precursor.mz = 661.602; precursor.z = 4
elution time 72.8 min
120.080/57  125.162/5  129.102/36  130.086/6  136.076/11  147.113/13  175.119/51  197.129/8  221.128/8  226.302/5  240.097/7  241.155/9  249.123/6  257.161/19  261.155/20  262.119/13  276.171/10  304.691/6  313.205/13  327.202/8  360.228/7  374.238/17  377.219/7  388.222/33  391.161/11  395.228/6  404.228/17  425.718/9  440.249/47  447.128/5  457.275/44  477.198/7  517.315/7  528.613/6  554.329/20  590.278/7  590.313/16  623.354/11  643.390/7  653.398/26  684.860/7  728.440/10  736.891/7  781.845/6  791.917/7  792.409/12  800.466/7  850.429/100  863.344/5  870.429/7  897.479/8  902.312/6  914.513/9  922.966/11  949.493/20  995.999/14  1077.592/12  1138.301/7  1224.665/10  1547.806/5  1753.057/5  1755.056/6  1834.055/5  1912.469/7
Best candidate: KTLNPVFNEQFTFKVPYSELGGK
Confidence: 0.99
Modified residues: none
Chemical formula: C124H187N29O35
Theoretical neutral mass: 2642.3744 Da
Explained intensity: 67%
Organism: Homo sapiens
Measured neutral mass: 2642.379 Da
Order not shown by the fragments: K1-N4, E9-Q10, F11-T12, P16-Y17, S18-E19
Assignments: 147.113 (y1 +K), 261.155 (y3 +GG), 374.238 (y4 +L), 590.313 (y6 +SE), 850.429 (y8 +PY), 425.718 (y8++), 949.493 (y9 +V), 1077.592 (y10 +K), 1224.665 (y11 +F), 736.891 (y13++ +FT), 995.999 (y17++), 457.275 (b4), 554.329 (b5 +P), 653.398 (b6 +V), 327.202 (b6++), 800.466 (b7 +F), 914.513 (b8 +N), 897.479 (b15++), 129.102 (y1-H2O), 130.086 (y1-NH3), 791.917 (y14-H2O++), 792.409 (y14-NH3++), 440.249 (b4-NH3), 197.129 (int PV), 221.128 (int FT-CO), 249.123 (int FT), 262.119 (int FN), 276.171 (int FK), 377.219 (int TFK), 391.161 (int FNE), 477.198 (int PYSE), 590.278 (int PYSEL), 120.080 (immonium F), 136.076 (immonium Y)

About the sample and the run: Sample organism: Homo sapiens. Protein cleavage by trypsin. How were the ions fragmented? By HCD.